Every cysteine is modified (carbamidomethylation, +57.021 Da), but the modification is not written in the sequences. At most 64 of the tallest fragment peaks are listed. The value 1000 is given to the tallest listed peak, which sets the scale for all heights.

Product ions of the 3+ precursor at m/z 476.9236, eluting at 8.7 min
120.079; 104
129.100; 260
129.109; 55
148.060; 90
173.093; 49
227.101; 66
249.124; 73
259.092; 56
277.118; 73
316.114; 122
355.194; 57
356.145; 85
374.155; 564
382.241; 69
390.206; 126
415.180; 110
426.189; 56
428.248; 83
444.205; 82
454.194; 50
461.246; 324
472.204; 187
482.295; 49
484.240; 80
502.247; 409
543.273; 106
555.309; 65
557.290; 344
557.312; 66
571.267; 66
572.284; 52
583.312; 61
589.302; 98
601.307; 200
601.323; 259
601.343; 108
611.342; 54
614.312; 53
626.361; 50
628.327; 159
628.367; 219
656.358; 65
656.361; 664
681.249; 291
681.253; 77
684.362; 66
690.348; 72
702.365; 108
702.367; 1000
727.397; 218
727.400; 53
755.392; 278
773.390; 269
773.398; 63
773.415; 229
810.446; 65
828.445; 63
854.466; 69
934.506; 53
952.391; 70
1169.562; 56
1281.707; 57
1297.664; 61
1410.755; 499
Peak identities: y1 = 148.060 | y3 = 374.155 | y4 = 502.247 | y5 = 601.323 | y6 = 702.367 | y7 = 773.398 | b4 = 428.248 | b5 = 557.290 | b6 = 656.361 | b7 = 727.397 | b8 = 828.445 | b12 = 1281.707 | y2-H2O = 259.092 | y3-H2O = 356.145 | y4-H2O = 484.240 | y5-H2O = 583.312 | y6-H2O = 684.362 | y7-H2O = 755.392 | y8-H2O = 854.466 | y11-H2O = 1169.562 | y12-H2O = 1297.664 | b7-H2O^2+ = 355.194 | b8-H2O = 810.446 | a6 = 628.367 | internal AT = 173.093 | internal PE = 227.101 | internal ADE = 316.114 | internal ADEV = 415.180 | internal KADE = 444.205
Candidate: IKADEVATVKPEE
ID confidence: 99%
Chemical formula: C62H105N15O23; Calculated mass: 1427.7508 Da; Bond coverage: 8 of 12; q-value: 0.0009; Source protein: YgdI/YgdR family lipoprotein (YA0595_14515, A0AAW4E0I7); Residues: 62-74; Organism: Pseudomonas syringae; Observed mass: 1427.749 Da; Residues whose order the peaks leave open: I1-D4, P11-E12

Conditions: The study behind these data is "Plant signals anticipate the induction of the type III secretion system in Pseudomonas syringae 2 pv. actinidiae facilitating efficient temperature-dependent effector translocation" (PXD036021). The sample was prepared from Pseudomonas syringae. The proteins underwent trypsin digestion. MS used: TripleTOF 5600.